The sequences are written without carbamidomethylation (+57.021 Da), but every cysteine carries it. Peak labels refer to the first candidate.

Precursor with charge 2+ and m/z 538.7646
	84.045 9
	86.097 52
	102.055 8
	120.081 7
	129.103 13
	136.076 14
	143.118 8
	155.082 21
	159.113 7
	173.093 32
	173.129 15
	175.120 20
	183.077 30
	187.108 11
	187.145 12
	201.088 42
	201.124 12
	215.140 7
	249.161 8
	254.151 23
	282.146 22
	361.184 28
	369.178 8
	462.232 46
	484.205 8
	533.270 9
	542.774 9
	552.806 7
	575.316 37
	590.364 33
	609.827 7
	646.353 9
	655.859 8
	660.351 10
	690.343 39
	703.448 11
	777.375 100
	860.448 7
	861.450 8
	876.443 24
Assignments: 777.375 y7 | 86.097 imm(L/I) | 462.232 y4 | 201.088 b2 | 690.343 y6 | 575.316 y5 | 173.093 a2 | 183.077 b2-H2O | 361.184 y3 | 876.443 y8 | 282.146 b3-H2O | 175.120 y1 | 187.145 internal LT-CO | 187.108 internal VS | 84.045 imm(E-H2O) | 484.205 b5-H2O | 369.178 b4-H2O | 102.055 a1 | 215.140 internal LT | 159.113 internal VS-CO
Candidate: EAVSDLTGER
How sure: near certain
Calculated monoisotopic mass: 1075.5146 Da
Mass error: +0.1 ppm
Share of listed intensity explained: 69%
Bond coverage: 7 of 9

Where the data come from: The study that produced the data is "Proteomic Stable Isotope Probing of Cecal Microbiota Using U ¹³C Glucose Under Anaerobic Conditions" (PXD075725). Digestion was done with trypsin. Peptides were fragmented with HCD and the spectra were recorded on Orbitrap Fusion Lumos.